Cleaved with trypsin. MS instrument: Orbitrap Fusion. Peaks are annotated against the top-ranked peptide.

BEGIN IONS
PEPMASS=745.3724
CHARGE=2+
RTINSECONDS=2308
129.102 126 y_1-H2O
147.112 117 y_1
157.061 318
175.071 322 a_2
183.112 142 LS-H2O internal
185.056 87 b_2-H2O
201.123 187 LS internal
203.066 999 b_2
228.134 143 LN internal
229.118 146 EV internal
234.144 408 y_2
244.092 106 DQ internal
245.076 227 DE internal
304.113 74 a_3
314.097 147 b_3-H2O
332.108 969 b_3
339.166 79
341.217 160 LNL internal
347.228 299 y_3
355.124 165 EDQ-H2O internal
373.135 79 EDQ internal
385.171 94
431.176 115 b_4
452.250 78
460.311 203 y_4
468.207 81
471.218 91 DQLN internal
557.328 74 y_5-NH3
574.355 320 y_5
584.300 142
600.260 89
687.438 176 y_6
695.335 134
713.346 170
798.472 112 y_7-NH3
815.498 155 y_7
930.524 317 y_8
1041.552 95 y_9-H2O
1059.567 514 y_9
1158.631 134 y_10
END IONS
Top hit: SDEVEDQLNLLSK
Est. probability: 0.99
Modifications: none
Elemental formula: C62H104N16O26
Calculated monoisotopic mass: 1488.7308 Da
Error: -0.3 ppm
Share of listed intensity explained: 86%
Observed mass: 1488.730 Da
Order not fixed by the main ion series: S1-D2